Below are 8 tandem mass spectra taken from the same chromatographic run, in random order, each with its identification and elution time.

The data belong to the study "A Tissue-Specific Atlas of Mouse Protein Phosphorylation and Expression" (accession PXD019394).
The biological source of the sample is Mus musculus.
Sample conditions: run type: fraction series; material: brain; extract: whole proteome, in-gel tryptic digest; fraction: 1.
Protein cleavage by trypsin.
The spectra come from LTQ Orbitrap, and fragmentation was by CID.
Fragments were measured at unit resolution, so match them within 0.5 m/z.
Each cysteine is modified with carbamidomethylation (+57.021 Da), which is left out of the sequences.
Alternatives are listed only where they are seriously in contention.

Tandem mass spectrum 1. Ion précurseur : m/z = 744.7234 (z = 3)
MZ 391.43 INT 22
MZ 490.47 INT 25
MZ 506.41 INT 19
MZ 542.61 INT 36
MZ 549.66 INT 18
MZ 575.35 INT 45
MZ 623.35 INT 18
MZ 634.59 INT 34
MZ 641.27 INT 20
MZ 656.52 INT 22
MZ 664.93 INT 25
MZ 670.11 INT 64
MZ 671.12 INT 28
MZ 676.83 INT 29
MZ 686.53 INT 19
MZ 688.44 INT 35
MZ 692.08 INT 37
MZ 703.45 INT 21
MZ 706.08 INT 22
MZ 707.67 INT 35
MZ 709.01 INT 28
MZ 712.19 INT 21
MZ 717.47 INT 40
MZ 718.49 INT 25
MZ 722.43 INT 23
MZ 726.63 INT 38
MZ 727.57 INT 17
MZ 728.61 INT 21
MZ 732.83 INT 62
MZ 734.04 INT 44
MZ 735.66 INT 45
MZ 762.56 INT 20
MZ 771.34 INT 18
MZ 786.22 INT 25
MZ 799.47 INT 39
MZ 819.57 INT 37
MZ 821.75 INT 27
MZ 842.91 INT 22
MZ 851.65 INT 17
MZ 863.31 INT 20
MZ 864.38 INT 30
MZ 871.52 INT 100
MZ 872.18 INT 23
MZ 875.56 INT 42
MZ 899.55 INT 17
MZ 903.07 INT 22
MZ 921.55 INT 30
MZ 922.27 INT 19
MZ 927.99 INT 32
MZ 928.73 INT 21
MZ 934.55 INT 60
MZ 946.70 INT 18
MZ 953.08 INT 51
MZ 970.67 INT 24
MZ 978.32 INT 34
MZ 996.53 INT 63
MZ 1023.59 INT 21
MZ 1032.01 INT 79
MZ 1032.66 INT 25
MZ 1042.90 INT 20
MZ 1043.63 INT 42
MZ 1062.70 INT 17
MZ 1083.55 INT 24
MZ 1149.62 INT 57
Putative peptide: GELKPM(+15.99)QVALSQDDLTVLMK (99%)
Ion assignments:
- y3, 391.43
- y4, 490.47
- b10²⁺, 542.61
- y10²⁺, 575.35
- y6-H2O, 686.53
- b13²⁺, 707.67
- y7, 819.57
- b15²⁺, 821.75
- b16²⁺, 872.18
- b8, 899.55
- y16²⁺, 903.07
- b17²⁺, 921.55
- y8, 934.55
- b9, 970.67
- b18²⁺, 978.32
- y18²⁺, 1023.59
- b19²⁺, 1043.63
- y9, 1062.70
- b10, 1083.55
- y10, 1149.62
tR = 64.9 min

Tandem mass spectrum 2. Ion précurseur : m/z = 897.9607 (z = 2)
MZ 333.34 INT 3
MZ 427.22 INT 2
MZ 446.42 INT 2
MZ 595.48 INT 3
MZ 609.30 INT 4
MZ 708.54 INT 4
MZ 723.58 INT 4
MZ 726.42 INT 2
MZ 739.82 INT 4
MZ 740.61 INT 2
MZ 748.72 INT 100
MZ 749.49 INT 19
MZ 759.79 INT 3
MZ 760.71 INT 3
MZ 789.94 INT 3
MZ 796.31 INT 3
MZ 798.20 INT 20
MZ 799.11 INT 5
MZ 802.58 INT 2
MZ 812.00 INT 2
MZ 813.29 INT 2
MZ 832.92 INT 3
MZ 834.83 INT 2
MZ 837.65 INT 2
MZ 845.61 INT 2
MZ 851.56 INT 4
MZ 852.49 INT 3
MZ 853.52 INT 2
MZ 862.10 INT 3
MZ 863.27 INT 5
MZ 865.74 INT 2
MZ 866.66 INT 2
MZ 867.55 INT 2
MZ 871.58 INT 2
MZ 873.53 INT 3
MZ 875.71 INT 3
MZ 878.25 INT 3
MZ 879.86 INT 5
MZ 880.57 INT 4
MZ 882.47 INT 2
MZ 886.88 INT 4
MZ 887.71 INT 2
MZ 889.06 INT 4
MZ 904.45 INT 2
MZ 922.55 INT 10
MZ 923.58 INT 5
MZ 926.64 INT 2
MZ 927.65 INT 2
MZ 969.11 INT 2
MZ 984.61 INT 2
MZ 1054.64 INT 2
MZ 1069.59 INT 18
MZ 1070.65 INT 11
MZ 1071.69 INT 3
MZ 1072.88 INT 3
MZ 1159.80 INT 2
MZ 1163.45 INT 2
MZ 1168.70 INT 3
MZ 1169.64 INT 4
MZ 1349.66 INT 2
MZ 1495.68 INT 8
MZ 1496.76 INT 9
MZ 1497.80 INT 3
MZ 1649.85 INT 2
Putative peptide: LSVPDDVFAQNYIWK (99%)
Ion assignments:
- y2, 333.34
- y3, 446.42
- b7-H2O, 708.54
- y5, 723.58
- b7, 726.42
- y12²⁺, 748.72
- y13²⁺, 798.20
- y6, 851.56
- b8, 873.53
- prec-H2O²⁺, 889.06
- y7, 922.55
- y7 M+1, 923.58
- b9-H2O, 926.64
- b10-H2O, 1054.64
- y8, 1069.59
- y8 M+1, 1070.65
- b11-NH3, 1169.64
- b12, 1349.66
- y12, 1495.68
- y12 M+1, 1496.76
tR = 75.1 min

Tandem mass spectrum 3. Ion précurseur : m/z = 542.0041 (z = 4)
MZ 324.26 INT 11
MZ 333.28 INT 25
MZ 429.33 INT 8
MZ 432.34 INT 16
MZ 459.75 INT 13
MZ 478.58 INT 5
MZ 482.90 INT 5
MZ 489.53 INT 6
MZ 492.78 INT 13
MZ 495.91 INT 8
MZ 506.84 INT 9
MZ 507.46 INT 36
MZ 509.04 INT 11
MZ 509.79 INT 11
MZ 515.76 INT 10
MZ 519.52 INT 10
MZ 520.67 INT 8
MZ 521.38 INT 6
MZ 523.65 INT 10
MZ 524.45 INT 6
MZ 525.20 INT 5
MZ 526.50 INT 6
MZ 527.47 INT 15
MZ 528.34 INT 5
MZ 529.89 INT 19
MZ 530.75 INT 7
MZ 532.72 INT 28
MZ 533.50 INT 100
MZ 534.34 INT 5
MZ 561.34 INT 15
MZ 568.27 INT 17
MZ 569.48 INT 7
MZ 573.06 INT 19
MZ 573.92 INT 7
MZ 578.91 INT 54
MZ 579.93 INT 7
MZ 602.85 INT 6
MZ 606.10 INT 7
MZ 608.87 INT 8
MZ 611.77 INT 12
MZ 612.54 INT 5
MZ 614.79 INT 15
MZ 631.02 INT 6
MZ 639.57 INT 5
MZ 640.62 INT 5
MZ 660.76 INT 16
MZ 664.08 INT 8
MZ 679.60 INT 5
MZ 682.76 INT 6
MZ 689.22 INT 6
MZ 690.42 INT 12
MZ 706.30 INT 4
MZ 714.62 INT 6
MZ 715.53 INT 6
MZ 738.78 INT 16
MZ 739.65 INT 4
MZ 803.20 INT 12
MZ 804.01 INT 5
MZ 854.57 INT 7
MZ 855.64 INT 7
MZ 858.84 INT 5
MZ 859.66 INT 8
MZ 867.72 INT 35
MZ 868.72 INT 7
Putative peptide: WHEDLSAHRDEVEEVGTR (99%)
Ion assignments:
- b2, 324.26
- y3, 333.28
- y4, 432.34
- y8²⁺ or b11³⁺, 459.75
- y14³⁺, 533.50
- y5, 561.34
- b4, 568.27
- b14³⁺, 578.91
- y6, 690.42
- b13²⁺, 803.20
- b14²⁺, 867.72
tR = 37.5 min

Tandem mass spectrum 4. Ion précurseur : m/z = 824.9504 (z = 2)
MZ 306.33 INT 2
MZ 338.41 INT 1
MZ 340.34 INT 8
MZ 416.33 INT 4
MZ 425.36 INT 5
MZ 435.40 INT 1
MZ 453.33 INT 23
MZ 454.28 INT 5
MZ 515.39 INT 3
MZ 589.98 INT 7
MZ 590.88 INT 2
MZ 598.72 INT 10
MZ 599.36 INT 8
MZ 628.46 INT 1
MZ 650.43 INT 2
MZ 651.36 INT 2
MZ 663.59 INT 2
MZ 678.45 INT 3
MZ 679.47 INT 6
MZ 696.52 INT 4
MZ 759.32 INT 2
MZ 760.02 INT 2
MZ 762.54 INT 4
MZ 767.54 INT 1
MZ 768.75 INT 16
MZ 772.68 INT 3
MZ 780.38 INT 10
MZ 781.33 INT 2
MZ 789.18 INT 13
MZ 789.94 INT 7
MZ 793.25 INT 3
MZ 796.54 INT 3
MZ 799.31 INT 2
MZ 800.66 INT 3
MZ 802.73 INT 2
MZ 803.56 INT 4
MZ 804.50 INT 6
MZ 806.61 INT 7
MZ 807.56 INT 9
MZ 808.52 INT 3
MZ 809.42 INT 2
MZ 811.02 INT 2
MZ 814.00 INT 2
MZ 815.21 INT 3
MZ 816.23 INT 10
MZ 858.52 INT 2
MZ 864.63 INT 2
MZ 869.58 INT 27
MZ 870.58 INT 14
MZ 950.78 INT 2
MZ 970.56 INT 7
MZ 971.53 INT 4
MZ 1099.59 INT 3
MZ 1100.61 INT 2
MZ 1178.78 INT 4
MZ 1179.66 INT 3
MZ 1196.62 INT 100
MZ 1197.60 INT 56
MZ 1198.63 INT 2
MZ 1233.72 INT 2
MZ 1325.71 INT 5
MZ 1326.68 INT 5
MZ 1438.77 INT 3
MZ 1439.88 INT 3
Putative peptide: LPLEPETPGSLVGSPR (99%)
Ion assignments:
- b3-H2O, 306.33
- y4, 416.33
- a4, 425.36
- b4, 453.33
- b4 M+1, 454.28
- y5, 515.39
- y12²⁺, 598.72
- y6, 628.46
- b6, 679.47
- b7-H2O, 762.54
- y15²⁺, 768.75
- b7, 780.38
- b7 M+1, 781.33
- prec-H2O²⁺, 816.23
- y9, 869.58
- y9 M+1, 870.58
- y10, 970.56
- y10 M+1, 971.53
- y11, 1099.59
- y11 M+1, 1100.61
- y12-H2O, 1178.78
- y12, 1196.62
- y12 M+1, 1197.60
- b12, 1233.72
- y13, 1325.71
- y13 M+1, 1326.68
- y14, 1438.77
- y14 M+1, 1439.88
tR = 56.7 min

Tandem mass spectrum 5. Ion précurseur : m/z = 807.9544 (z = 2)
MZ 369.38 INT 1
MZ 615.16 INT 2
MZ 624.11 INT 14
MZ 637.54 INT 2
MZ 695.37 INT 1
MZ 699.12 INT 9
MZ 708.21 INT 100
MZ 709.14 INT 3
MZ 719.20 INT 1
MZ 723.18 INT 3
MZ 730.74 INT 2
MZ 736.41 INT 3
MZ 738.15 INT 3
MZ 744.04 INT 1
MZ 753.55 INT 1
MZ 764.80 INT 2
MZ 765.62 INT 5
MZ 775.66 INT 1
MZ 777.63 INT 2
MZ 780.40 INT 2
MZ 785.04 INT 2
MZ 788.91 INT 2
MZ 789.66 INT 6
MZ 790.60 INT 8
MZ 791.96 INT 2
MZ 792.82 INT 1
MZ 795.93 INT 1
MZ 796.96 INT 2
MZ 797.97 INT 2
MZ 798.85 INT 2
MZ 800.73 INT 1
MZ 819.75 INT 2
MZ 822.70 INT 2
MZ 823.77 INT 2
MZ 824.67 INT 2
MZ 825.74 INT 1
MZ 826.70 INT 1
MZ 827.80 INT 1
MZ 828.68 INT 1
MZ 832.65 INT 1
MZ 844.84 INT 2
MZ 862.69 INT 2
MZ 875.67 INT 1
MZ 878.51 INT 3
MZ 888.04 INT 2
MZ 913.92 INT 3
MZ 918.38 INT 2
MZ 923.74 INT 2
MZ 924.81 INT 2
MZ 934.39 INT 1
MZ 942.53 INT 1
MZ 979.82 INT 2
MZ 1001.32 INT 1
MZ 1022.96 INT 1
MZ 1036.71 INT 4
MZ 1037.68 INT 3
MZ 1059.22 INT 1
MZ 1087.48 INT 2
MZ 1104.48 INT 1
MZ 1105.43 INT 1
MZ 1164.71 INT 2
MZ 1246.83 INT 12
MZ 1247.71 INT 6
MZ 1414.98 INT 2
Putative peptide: SLPAPLGTIGAWLYR (99%)
Ion assignments:
- y11²⁺, 624.11
- y4, 637.54
- y13-H2O²⁺, 699.12
- y13²⁺, 708.21
- y6, 765.62
- a9, 822.70
- y7, 878.51
- y9, 1036.71
- y9 M+1, 1037.68
- y11, 1246.83
- y11 M+1, 1247.71
tR = 86.9 min

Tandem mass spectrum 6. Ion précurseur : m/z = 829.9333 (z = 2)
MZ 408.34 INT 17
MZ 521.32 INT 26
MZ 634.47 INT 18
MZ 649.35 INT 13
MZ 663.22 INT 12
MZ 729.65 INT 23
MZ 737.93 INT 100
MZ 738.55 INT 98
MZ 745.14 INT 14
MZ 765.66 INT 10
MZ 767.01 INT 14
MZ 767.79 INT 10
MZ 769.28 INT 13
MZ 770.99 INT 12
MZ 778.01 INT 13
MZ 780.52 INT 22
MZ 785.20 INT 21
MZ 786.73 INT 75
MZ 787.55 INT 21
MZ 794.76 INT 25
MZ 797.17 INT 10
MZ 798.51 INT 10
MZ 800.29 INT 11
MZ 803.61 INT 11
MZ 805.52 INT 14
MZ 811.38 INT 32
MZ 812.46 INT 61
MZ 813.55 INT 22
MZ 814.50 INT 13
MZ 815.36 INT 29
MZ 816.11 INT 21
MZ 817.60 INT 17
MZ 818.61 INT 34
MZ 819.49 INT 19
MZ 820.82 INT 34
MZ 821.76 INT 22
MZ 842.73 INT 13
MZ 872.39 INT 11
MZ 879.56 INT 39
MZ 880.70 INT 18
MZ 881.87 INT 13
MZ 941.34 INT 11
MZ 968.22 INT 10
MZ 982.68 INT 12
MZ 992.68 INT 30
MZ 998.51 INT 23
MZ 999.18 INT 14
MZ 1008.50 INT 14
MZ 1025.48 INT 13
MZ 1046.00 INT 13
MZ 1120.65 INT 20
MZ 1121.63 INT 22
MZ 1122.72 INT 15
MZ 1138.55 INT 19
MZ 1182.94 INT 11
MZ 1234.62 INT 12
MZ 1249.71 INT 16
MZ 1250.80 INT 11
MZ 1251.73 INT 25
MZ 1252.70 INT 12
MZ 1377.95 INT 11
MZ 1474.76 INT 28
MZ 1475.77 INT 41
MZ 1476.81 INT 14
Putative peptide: SPPQEQINMLLNFK (99%)
Ion assignments:
- y3, 408.34
- b5-H2O or y4, 521.32
- y5, 634.47
- b6-H2O, 649.35
- y12²⁺, 737.93
- b7, 780.52
- y13²⁺, 786.73
- prec-H2O²⁺, 820.82
- y7, 879.56
- y7 M+1, 880.70
- y8, 992.68
- b9-NH3, 1008.50
- b9, 1025.48
- y9 or b10-H2O, 1120.65
- b10-NH3, 1121.63
- b10-NH3 M+1, 1122.72
- b10, 1138.55
- b11-NH3, 1234.62
- y10, 1249.71
- y10 M+1, 1250.80
- b11, 1251.73
- b11 M+1, 1252.70
- y12, 1474.76
tR = 73.1 min

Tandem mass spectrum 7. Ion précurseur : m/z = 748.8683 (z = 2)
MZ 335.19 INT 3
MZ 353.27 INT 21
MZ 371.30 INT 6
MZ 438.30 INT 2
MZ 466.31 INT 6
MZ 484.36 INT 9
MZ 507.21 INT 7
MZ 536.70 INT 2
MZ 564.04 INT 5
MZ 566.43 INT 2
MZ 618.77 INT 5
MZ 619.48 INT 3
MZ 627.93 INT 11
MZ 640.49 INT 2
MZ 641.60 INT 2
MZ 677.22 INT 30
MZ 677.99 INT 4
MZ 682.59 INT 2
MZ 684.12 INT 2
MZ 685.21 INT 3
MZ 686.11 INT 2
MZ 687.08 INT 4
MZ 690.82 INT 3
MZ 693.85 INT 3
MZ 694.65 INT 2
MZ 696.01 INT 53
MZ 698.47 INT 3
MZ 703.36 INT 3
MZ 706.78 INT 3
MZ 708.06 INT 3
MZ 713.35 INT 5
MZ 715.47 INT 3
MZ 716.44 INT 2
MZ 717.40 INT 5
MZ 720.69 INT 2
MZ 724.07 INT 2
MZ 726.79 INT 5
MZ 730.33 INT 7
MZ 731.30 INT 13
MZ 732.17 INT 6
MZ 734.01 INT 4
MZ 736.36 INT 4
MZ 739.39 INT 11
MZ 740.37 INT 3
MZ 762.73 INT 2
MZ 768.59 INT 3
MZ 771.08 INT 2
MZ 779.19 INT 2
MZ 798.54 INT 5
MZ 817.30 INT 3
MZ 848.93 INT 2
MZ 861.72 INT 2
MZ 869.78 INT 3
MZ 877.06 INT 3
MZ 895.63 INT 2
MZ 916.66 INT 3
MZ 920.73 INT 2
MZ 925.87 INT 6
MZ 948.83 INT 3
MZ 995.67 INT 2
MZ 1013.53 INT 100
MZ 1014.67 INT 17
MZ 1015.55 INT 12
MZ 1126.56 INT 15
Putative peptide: ELQLPSM(+15.99)SM(+15.99)LTSK (99%)
Ion assignments:
- y3, 335.19
- b3-H2O, 353.27
- b3, 371.30
- b4-H2O, 466.31
- b4, 484.36
- y11²⁺, 627.93
- b7-NH3, 798.54
- y9, 1013.53
- y9 M+1, 1014.67
- y10, 1126.56
tR = 49.4 min

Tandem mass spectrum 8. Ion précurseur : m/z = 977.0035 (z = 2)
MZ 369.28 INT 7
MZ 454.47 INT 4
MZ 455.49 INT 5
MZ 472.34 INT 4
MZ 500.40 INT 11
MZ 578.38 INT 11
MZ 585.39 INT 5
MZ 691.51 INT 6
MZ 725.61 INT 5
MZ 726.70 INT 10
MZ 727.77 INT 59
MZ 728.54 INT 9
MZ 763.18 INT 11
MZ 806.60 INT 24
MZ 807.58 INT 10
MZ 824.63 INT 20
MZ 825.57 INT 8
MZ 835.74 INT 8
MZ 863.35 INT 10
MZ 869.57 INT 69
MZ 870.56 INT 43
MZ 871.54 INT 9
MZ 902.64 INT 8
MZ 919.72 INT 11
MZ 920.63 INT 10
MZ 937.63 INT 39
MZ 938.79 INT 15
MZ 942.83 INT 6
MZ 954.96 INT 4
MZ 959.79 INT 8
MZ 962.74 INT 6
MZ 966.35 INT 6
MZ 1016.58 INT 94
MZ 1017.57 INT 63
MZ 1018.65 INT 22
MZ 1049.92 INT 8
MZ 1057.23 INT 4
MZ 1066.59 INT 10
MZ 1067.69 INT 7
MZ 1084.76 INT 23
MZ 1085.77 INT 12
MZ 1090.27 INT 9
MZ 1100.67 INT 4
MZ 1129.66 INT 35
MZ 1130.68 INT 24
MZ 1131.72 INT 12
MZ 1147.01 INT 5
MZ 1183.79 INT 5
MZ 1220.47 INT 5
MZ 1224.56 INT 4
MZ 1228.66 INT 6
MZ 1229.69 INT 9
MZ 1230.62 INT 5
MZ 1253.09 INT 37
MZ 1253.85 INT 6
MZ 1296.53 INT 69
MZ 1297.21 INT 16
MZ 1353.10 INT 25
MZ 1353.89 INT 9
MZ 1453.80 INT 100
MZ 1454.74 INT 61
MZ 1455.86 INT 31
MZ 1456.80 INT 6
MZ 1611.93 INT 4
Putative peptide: LDISAPQVIFPDDFTFK (99%)
Ion assignments:
- a5, 472.34
- b5, 500.40
- b7, 725.61
- y12²⁺, 727.77
- y13²⁺, 763.18
- y14²⁺ or b8-H2O, 806.60
- b8, 824.63
- b8 M+1, 825.57
- y15²⁺, 863.35
- y7, 869.57
- y7 M+1, 870.56
- b9-H2O, 919.72
- b9, 937.63
- b9 M+1, 938.79
- y8, 1016.58
- y8 M+1, 1017.57
- b10, 1084.76
- b10 M+1, 1085.77
- y9, 1129.66
- y9 M+1, 1130.68
- y10, 1228.66
- y12, 1453.80
- y12 M+1, 1454.74
- y14, 1611.93
tR = 81.9 min